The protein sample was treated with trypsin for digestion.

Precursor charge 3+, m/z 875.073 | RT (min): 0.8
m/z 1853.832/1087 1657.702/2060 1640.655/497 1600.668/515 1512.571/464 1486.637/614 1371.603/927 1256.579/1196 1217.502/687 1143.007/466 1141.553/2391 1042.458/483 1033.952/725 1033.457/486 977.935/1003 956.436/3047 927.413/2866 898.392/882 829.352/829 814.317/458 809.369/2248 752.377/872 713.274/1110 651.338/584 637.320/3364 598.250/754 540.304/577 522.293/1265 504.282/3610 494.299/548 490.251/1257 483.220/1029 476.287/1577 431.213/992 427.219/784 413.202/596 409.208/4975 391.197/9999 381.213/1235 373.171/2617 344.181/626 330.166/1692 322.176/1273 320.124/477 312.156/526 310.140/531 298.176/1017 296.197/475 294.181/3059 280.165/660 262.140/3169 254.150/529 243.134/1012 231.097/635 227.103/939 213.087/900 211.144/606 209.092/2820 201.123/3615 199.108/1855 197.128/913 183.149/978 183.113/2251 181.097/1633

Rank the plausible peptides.
EPISLETPVGNDDDGKFGDFVEDK, 99%

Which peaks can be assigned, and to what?
183.113 is int. IS-H2O, 183.149 is int. PI-CO, 197.128 is int. PV, 199.108 is a2, 201.123 is int. IS, 209.092 is b2-H2O, 211.144 is int. PI, 213.087 is int. ET-H2O, 227.103 is b2, 231.097 is int. ET, 243.134 is int. LE, 254.150 is int. PVG, 262.140 is y2, 280.165 is int. PIS-H2O, 298.176 is int. PIS, 312.156 is int. SLE-H2O, 320.124 is int. FGD, 322.176 is b3-H2O, 330.166 is int. SLE, 344.181 is int. LET, 373.171 is y3-H2O, 409.208 is b4-H2O, 427.219 is b4, 431.213 is int. SLET, 483.220 is int. PVGND, 490.251 is y4, 522.293 is b5-H2O, 540.304 is b5, 598.250 is int. PVGNDD, 637.320 is y5, 651.338 is b6-H2O, 752.377 is b7-H2O, 809.369 is y7, 829.352 is y15²⁺, 927.413 is y17²⁺, 956.436 is y8, 977.935 is y18²⁺, 1033.457 is y19-H2O²⁺, 1033.952 is y19-NH3²⁺, 1042.458 is y19²⁺, 1141.553 is y10, 1256.579 is y11, 1371.603 is y12, 1486.637 is y13, 1600.668 is y14, 1657.702 is y15, 1853.832 is y17

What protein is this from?
RNA polymerase sigma factor RpoD (rpoD, P55993, Helicobacter pylori), residues 560 to 583.

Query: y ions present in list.
y2, y4, y5, y7, y8, y10, y11, y12, y13, y14, y15, y17, y18 and y19.

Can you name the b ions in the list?
b2, b4 and b5.